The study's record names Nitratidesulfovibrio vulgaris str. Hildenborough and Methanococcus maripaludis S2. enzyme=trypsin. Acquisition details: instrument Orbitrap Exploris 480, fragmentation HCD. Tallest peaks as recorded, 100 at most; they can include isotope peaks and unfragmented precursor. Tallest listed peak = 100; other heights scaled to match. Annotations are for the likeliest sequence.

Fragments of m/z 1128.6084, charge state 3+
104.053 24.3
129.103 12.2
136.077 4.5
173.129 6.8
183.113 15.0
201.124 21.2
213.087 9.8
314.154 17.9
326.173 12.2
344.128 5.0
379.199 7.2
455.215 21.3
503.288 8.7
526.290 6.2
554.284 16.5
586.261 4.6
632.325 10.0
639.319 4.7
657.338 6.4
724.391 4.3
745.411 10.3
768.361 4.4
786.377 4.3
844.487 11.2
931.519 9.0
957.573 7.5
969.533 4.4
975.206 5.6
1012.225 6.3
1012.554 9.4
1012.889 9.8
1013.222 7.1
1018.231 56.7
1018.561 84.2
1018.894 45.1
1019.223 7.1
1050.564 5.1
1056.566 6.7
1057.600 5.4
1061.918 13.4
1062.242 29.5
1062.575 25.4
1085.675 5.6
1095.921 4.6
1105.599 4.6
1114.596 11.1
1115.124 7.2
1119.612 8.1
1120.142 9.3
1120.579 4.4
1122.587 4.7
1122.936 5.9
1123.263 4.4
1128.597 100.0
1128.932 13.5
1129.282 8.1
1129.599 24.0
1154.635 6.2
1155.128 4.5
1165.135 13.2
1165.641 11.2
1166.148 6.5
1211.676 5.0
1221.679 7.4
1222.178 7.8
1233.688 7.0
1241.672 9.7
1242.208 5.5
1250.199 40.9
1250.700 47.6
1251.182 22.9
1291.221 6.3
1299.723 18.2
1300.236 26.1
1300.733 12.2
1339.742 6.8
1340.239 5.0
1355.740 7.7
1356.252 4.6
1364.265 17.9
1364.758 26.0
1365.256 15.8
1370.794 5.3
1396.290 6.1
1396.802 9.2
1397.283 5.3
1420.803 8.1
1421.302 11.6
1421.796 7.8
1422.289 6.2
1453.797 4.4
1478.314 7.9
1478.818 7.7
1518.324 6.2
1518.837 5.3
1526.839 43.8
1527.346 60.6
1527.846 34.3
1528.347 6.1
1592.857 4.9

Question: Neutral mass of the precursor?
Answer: By the relation M = (m/z − 1.00728) × 3, M is 3382.803 Da.

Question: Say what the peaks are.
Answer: y4 (503.288) | y5 (632.325) | y6 (745.411) | y7 (844.487) | y8 (957.573) | y9 (1085.675) | y12 (1370.794) | y20++ (1114.596) | y21++ (1165.135) | y22++ (1221.679) | y23++ (1250.199) | y24++ (1299.723) | y25++ (1364.265) | y26++ (1420.803) | y27++ (1478.314) | y28++ (1526.839) | y28+++ (1018.231) | b2 (201.124) | b6 (657.338) | b7 (786.377) | y20-H2O++ (1105.599) | y23-NH3++ (1241.672) | y25-NH3++ (1355.740) | y28-NH3++ (1518.324) | b2-H2O (183.113) | b3-H2O (314.154) | b6-H2O (639.319) | b7-H2O (768.361) | a2 (173.129) | precursor-H2O+++ (1122.587) | precursor-NH3+++ (1122.936) | int. PD (213.087) | int. PDI (326.173) | int. MPD (344.128) | int. PDIE (455.215) | int. PDIEV (554.284) | Imm-M (104.053) | y28+++ 13C (1018.561) | y28+++ 13C2 (1018.894) | y28+++ 13C3 (1019.223) | precursor-NH3+++ 13C (1123.263) | y21++ 13C (1165.641) | y21++ 13C2 (1166.148) | y22++ 13C (1222.178) | y23++ 13C (1250.700) | y24++ 13C (1300.236) | y24++ 13C2 (1300.733) | y25-NH3++ 13C (1356.252) | y25++ 13C (1364.758) | y25++ 13C2 (1365.256) | y26++ 13C (1421.302) | y26++ 13C2 (1421.796) | y26++ 13C3 (1422.289) | y27++ 13C (1478.818) | y28-NH3++ 13C (1518.837) | y28++ 13C (1527.346) | y28++ 13C2 (1527.846) | y28++ 13C3 (1528.347)

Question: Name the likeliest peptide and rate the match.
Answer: VTMPDIEVGLTDEVKASLDDAVKLVLEKINE
Chance of being right: 0.99